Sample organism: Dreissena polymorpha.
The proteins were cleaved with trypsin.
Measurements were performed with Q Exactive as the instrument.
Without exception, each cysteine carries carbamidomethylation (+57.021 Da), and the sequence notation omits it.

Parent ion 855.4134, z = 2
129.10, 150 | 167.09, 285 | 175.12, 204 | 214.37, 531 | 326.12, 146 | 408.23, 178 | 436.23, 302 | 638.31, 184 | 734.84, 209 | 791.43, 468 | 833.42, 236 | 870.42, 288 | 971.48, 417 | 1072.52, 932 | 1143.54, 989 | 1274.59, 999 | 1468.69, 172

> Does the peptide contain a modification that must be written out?
No, there is none to report.

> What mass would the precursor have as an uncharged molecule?
Take the m/z, subtract 1.00728, multiply what remains by 2, and you get 1708.812 Da.

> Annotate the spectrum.
175.12 -> y1, 870.42 -> y7, 971.48 -> y8, 1072.52 -> y9, 1143.54 -> y10, 1274.59 -> y11, 1468.69 -> y13, 734.84 -> y13++, 436.23 -> b4, 638.31 -> b6, 408.23 -> a4, 326.12 -> internal-GHM

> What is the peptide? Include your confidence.
LQGHMATTHSGEVWR
Estimated probability: 99%

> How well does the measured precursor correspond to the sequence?
Against the calculated m/z of 855.4125, the error is +1.1 ppm.

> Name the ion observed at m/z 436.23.
You are looking at b4 at m/z 436.23, which corresponds to the first 4 residues (LQGH), charge 1+.

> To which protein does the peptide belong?
Protein kinase domain-containing protein (DPMN_108067, A0A9D4K8C6), residues 194 to 208.

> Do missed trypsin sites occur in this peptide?
Zero.